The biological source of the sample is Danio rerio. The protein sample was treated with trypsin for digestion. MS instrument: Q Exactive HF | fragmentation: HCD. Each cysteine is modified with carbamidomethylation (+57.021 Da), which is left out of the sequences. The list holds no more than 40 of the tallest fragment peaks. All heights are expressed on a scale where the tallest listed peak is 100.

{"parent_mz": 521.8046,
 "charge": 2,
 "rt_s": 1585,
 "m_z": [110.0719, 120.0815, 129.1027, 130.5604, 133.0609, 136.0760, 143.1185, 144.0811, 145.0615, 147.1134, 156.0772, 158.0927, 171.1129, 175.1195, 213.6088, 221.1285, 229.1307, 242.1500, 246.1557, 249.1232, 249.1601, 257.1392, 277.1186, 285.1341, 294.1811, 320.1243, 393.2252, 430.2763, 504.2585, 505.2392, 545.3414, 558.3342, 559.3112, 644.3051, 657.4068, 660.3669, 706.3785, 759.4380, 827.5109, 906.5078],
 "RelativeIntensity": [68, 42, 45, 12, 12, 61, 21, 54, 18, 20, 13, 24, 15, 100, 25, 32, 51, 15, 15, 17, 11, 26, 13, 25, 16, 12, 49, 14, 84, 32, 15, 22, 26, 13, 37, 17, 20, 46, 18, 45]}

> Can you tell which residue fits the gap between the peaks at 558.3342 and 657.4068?
Subtraction gives 99.0726, which matches the residue mass of valine (V) (99.0684).

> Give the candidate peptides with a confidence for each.
SGAGLVQGVVR
Probability correct: 99%

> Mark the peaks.
175.1195 (y1) | 430.2763 (y4) | 558.3342 (y5) | 657.4068 (y6) | 827.5109 (y8) | 145.0615 (b2) | 158.0927 (y1-NH3)

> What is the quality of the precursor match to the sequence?
The theoretical value, m/z 521.8038, yields a relative error of +1.5 ppm.

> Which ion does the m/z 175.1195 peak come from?
m/z 175.1195 corresponds to y1, i.e. the last residue (R), charge 1+.